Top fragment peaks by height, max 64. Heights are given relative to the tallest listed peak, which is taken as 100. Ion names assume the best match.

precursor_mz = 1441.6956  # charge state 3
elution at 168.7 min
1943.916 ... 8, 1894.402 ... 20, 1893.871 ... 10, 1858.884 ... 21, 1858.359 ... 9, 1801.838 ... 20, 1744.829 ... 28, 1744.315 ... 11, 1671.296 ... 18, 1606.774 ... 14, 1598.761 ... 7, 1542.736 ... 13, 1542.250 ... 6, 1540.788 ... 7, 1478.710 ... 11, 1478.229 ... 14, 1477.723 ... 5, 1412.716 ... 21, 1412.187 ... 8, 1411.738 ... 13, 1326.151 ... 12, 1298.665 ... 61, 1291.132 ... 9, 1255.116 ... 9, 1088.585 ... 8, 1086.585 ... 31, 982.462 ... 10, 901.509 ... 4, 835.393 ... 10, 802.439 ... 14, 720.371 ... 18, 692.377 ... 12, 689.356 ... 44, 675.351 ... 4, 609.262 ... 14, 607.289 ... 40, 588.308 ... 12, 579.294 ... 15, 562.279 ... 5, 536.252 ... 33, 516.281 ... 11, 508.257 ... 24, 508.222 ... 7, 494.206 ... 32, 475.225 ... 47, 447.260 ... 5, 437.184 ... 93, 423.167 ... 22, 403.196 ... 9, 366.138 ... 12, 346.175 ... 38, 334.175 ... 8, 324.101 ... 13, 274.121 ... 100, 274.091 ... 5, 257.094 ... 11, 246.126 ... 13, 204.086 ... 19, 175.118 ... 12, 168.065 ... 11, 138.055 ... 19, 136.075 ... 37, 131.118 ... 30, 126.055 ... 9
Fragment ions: 175.118 y1 +R, 475.225 y4 +GNE, 588.308 y5 +I, 689.356 y6 +T, 802.439 y7 +I, 901.509 y8 +V, 1086.585 y10 +GQ, 1298.665 y12 +PD, 1411.738 y13 +L, 1540.788 y14 +E, 1255.116 y23^2, 1326.151 y25^2 +AA, 1412.187 y27^2 +AT, 1477.723 y28^2 +M, 1542.250 y29^2 +E, 1744.315 y32^2 +FEQ, 1801.838 y33^2 +D, 1858.359 y34^2 +L, 274.121 b2 +LC[Carbamidomethyl], 437.184 b3 +Y, 536.252 b4 +V, 607.289 b5 +A, 720.371 b6 +L, 835.393 b7 +D, 982.462 b8 +F, 1858.884 b34-H2O^2, 1943.916 b36-H2O^2, 246.126 a2, 508.257 a4, 579.294 a5, 692.377 a6, 324.101 int C[Carbamidomethyl]Y, 334.175 int YVA, 423.167 int C[Carbamidomethyl]YV, 447.260 int YVAL, 494.206 int C[Carbamidomethyl]YVA, 136.075 imm. Y, 1478.229 y28^2 isotope, 1744.829 y32^2 isotope
Sequence: LC[Carbamidomethyl]YVALDFEQEMATAASSSSLEKSYELPDGQVITIGNER isolated at M+1
Certainty: 60%
Not ruled out: LC[Carbamidomethyl]YVALDFEQ[Deamidated]EMATAASSSSLEKSYELPDGQVITIGNER (prob. 30%)
A deamidated peptide is hard to tell from a heavier isotope of the unmodified one.
Observed mass: 4322.065 Da (M+1 peak)

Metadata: Material from Homo sapiens was analysed. Sample details: method: strong cation exchange fractionation; extract: strong cation exchange peptide fraction; fraction: SCX fraction 2. Enzymatic digestion was performed using trypsin. Peptides were fragmented with HCD.